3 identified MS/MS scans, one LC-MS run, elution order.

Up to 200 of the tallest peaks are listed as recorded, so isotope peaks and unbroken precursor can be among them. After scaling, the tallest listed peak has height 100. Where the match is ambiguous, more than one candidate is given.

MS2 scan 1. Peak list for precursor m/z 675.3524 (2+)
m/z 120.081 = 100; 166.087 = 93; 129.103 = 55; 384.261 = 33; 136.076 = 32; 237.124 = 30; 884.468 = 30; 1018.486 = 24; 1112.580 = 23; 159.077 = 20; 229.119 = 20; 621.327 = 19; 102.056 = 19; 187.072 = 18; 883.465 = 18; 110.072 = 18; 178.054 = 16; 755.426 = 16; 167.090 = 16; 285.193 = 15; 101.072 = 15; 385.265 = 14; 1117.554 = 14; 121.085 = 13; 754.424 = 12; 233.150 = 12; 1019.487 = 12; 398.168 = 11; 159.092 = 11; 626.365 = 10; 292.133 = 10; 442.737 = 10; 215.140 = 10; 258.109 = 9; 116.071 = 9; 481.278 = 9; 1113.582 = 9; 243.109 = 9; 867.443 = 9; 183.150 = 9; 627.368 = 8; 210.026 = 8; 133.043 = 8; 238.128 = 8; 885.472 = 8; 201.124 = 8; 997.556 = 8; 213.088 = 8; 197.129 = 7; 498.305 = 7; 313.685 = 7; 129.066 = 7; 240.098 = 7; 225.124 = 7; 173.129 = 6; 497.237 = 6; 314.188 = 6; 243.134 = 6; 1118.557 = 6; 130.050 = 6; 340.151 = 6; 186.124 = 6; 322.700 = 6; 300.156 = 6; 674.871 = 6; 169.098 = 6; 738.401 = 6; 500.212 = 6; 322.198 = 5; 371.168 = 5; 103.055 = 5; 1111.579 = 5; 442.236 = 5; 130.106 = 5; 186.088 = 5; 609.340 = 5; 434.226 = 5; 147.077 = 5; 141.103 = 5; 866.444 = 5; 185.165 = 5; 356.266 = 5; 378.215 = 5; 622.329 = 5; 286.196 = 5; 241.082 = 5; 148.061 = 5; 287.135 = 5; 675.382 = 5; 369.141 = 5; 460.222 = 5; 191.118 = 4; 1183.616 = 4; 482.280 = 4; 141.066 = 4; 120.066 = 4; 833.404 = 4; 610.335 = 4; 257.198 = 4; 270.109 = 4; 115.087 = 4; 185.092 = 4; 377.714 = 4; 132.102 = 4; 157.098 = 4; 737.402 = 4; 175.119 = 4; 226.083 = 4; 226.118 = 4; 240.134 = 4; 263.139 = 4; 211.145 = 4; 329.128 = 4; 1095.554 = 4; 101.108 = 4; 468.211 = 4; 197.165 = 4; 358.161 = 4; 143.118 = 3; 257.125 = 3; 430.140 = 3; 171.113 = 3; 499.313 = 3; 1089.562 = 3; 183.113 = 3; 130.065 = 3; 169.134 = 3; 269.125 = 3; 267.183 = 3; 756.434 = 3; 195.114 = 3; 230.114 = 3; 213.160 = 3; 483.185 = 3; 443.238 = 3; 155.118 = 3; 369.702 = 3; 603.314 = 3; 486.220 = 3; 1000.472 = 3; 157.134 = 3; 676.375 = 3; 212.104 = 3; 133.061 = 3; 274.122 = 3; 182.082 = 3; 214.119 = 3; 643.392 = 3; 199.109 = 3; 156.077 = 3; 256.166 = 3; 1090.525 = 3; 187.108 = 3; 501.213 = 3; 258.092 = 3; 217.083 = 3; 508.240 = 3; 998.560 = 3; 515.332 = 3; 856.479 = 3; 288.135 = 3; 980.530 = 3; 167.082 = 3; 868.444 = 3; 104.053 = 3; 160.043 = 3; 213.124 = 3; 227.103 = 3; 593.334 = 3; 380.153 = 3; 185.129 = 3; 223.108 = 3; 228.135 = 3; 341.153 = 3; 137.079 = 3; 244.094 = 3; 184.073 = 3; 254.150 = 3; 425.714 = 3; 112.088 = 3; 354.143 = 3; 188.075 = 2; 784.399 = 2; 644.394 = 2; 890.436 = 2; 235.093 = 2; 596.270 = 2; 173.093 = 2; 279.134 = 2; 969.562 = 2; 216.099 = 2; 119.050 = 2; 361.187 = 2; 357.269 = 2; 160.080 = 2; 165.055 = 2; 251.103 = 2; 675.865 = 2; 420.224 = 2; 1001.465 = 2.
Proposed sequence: KGVVNQQELDAF isolated at M+2
Match probability: 99%
Bond coverage: 9 of 11
Explained peaks: {"101.072": "Q immonium", "101.108": "a1", "102.056": "E immonium", "120.081": "F immonium", "121.085": "F immonium M+1", "166.087": "y1", "167.090": "y1 M+1", "169.098": "b2-NH3", "186.124": "b2", "237.124": "y2", "238.128": "y2 M+1", "256.166": "int GVV", "257.198": "a3", "267.183": "b3-H2O", "285.193": "b3", "286.196": "b3 M+1", "300.156": "int LDA", "313.685": "b6^2+", "314.188": "b6^2+ M+1", "340.151": "int ELD-H2O", "341.153": "int ELD-H2O M+1", "356.266": "a4", "357.269": "a4 M+1", "358.161": "int ELD", "371.168": "int NQQ", "377.714": "b7^2+", "378.215": "b7^2+ M+1", "384.261": "b4", "385.265": "b4 M+1", "442.236": "b8^2+", "442.737": "b8^2+ M+1", "443.238": "b8^2+ M+2", "481.278": "b5-NH3", "482.280": "b5-NH3 M+1", "486.220": "int QELD", "498.305": "b5", "500.212": "int NQQE", "501.213": "int NQQE M+1", "609.340": "b6-NH3", "626.365": "b6", "627.368": "b6 M+1", "737.402": "b7-NH3", "738.401": "b7-NH3 M+1", "754.424": "b7", "755.426": "b7 M+1", "756.434": "b7 M+2", "866.444": "b8-NH3", "867.443": "b8-NH3 M+1", "868.444": "b8-NH3 M+2", "883.465": "b8", "884.468": "b8 M+1", "885.472": "b8 M+2", "1111.579": "b10", "1112.580": "b10 M+1", "1113.582": "b10 M+2"}

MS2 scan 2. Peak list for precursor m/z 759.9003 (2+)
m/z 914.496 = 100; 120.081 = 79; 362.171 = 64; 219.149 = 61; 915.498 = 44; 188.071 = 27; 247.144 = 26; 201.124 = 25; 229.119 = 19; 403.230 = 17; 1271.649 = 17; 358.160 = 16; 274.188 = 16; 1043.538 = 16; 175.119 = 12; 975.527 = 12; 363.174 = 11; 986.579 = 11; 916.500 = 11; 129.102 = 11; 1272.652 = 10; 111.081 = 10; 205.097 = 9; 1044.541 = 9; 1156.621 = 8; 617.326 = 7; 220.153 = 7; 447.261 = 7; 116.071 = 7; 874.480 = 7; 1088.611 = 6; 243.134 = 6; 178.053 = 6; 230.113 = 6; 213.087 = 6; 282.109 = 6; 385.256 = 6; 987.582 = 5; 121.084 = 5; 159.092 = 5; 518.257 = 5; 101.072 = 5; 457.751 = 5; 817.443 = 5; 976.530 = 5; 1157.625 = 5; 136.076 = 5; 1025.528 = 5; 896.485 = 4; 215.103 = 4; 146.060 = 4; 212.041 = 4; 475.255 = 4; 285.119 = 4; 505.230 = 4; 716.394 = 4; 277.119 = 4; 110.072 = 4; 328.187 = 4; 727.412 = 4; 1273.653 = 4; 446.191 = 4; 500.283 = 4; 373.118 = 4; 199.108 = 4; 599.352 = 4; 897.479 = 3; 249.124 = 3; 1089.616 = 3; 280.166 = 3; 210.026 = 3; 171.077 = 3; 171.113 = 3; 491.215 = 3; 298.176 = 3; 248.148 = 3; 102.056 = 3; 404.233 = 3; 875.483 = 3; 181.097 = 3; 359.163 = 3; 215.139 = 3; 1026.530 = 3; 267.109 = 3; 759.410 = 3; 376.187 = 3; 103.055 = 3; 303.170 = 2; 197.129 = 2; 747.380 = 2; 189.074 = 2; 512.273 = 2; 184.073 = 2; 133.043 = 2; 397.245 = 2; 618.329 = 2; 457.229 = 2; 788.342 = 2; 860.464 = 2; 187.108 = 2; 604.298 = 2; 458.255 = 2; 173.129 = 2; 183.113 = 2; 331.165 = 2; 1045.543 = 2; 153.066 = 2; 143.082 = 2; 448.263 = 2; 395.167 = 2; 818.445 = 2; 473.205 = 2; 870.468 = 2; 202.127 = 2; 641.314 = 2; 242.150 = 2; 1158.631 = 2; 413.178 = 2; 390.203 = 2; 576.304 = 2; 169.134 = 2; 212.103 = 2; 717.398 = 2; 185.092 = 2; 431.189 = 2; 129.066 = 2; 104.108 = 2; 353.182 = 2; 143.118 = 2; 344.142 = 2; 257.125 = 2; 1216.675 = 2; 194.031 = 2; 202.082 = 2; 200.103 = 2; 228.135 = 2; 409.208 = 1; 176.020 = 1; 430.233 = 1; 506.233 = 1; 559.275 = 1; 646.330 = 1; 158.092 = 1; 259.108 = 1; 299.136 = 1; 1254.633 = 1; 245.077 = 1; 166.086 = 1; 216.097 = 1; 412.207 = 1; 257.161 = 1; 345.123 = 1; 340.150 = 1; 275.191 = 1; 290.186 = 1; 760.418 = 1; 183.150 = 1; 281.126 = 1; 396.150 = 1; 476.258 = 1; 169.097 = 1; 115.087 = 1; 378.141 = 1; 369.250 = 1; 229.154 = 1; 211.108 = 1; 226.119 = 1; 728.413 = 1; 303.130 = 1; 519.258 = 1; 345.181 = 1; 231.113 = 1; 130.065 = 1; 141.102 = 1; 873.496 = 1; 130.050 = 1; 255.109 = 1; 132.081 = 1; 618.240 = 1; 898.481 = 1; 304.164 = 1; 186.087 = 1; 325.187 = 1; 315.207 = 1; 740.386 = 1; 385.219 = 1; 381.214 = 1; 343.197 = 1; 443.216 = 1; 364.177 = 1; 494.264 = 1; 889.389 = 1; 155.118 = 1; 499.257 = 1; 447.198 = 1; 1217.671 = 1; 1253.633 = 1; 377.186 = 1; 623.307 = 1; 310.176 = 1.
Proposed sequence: GGSTQLTFQVDRLP
Match probability: 99%
Bond coverage: 11 of 13
Explained peaks: {"101.072": "Q immonium", "116.071": "y1", "120.081": "F immonium", "121.084": "F immonium M+1", "184.073": "b3-H2O", "202.082": "b3", "229.154": "y2", "285.119": "b4-H2O", "303.130": "b4", "385.256": "y3", "413.178": "b5-H2O", "431.189": "b5", "500.283": "y4", "599.352": "y5", "727.412": "y6", "728.413": "y6 M+1", "874.480": "y7", "875.483": "y7 M+1", "975.527": "y8", "976.530": "y8 M+1", "1088.611": "y9", "1089.616": "y9 M+1", "1216.675": "y10", "1217.671": "y10 M+1"}

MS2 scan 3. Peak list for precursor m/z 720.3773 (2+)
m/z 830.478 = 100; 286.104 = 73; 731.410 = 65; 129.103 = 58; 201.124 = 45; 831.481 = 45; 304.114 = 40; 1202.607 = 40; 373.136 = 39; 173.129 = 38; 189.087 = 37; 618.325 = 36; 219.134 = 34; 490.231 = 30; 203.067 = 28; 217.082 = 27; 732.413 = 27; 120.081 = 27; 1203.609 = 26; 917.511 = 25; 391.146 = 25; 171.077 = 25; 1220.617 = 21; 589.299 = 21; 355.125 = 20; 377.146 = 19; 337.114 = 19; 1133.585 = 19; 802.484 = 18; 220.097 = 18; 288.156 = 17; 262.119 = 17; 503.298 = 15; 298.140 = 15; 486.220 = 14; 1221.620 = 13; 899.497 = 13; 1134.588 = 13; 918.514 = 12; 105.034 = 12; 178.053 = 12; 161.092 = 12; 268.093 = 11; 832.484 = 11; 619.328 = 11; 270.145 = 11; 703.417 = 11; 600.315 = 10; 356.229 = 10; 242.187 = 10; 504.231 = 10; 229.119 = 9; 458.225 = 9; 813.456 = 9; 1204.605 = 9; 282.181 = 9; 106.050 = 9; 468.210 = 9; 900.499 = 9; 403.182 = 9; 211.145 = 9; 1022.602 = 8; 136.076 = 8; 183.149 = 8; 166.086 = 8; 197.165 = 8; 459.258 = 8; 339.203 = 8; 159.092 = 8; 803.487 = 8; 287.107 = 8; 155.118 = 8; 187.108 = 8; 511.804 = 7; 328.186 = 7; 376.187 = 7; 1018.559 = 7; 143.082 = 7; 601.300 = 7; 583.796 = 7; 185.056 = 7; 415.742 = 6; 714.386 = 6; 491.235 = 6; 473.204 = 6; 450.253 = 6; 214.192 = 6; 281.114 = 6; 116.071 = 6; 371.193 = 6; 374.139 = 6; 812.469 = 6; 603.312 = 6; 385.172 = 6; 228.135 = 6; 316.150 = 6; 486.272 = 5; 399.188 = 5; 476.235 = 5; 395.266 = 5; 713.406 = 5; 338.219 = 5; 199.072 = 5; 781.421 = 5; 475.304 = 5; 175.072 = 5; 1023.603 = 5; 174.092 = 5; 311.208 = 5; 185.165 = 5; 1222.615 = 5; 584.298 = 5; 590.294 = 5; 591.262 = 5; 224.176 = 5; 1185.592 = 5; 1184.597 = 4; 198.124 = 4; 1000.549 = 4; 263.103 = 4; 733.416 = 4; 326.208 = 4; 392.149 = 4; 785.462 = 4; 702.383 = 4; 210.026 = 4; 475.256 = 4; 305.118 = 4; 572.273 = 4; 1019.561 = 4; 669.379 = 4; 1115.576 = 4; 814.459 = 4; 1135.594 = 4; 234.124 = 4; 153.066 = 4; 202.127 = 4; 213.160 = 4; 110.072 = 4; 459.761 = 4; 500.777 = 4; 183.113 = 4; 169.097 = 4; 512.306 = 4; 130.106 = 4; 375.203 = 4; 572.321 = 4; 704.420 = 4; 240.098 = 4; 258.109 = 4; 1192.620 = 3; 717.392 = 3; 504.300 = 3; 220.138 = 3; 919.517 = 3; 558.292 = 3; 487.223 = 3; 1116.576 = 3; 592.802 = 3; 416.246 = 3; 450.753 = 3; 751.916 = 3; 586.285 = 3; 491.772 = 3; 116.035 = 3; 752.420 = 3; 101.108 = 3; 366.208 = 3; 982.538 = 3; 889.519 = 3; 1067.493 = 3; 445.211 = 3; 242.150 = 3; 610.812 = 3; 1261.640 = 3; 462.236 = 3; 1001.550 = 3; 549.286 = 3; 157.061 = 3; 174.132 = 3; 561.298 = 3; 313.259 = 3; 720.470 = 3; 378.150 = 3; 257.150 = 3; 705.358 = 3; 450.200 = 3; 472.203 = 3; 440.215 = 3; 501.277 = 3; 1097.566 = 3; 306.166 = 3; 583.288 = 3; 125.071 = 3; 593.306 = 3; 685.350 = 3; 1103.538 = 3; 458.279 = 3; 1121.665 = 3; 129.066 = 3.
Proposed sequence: KLNFDLVSTDSLS isolated at M+1
Match probability: 99%
Bond coverage: 11 of 12
Explained peaks: {"101.108": "a1", "106.050": "y1", "120.081": "F immonium", "161.092": "int ST-CO", "169.097": "int VS-H2O", "171.077": "int ST-H2O", "175.072": "int DS-CO", "185.056": "int DS-H2O", "185.165": "int LV-CO", "187.108": "int VS", "189.087": "int ST", "199.072": "int TD-H2O", "201.124": "y2-H2O", "202.127": "y2-H2O M+1", "203.067": "int DS", "213.160": "int LV", "214.192": "a2", "217.082": "int TD", "219.134": "y2", "220.138": "y2 M+1", "224.176": "b2-H2O", "228.135": "int LN", "229.119": "int DL", "234.124": "int NF-CO", "242.187": "b2", "262.119": "int NF", "263.103": "int FD", "286.104": "int STD-H2O", "287.107": "int STD-H2O M+1", "288.156": "y3-H2O", "298.140": "int DSL-H2O", "304.114": "int STD", "305.118": "int STD M+1", "306.166": "y3", "316.150": "int DSL", "328.186": "int DLV", "338.219": "b3-H2O", "339.203": "b3-NH3", "356.229": "b3", "366.208": "b6^2+", "375.203": "int LNF", "376.187": "int FDL", "377.146": "int NFD", "378.150": "int NFD M+1", "391.146": "int STDS", "392.149": "int STDS M+1", "403.182": "y4-H2O", "415.742": "b7^2+", "416.246": "b7^2+ M+1", "450.253": "b8-H2O^2+", "450.753": "b8-H2O^2+ M+1", "459.258": "b8^2+", "459.761": "b8^2+ M+1", "475.256": "int FDLV", "475.304": "a4", "486.272": "b4-NH3", "490.231": "int LNFD", "491.235": "int LNFD M+1", "500.777": "b9-H2O^2+", "501.277": "b9-H2O^2+ M+1", "503.298": "b4", "504.231": "y5-H2O", "504.300": "b4 M+1", "558.292": "b10-H2O^2+", "591.262": "y6-H2O", "600.315": "b5-H2O", "601.300": "b5-NH3", "610.812": "b11^2+", "618.325": "b5", "619.328": "b5 M+1", "703.417": "a6", "704.420": "a6 M+1", "714.386": "b6-NH3", "731.410": "b6", "732.413": "b6 M+1", "733.416": "b6 M+2", "802.484": "a7", "803.487": "a7 M+1", "812.469": "b7-H2O", "813.456": "b7-NH3", "814.459": "b7-NH3 M+1", "830.478": "b7", "831.481": "b7 M+1", "832.484": "b7 M+2", "889.519": "a8", "899.497": "b8-H2O", "900.499": "b8-H2O M+1", "917.511": "b8", "918.514": "b8 M+1", "919.517": "b8 M+2", "1000.549": "b9-H2O", "1001.550": "b9-H2O M+1", "1018.559": "b9", "1019.561": "b9 M+1", "1115.576": "b10-H2O", "1116.576": "b10-H2O M+1", "1133.585": "b10", "1134.588": "b10 M+1", "1135.594": "b10 M+2", "1192.620": "a11", "1202.607": "b11-H2O", "1203.609": "b11-H2O M+1", "1204.605": "b11-H2O M+2", "1220.617": "b11", "1221.620": "b11 M+1", "1222.615": "b11 M+2"}

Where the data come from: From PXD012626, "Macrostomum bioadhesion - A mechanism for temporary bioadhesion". The origin of the sample is Macrostomum lignano. The study identifies the proteins behind temporary adhesion in the flatworm Macrostomum lignano. Adhesive footprints from intact and tail-amputated worms, deglycosylated tail tissue, and lectin PNA pull-downs with blocked-lectin controls were analysed by LC-MS/MS after digestion with different proteases. Experimental condition: strain: DV1; material: tail tissue; extract: deglycosylated. Protease used: Lys-N. Tandem mass spectra were obtained on Q Exactive by means of HCD fragmentation.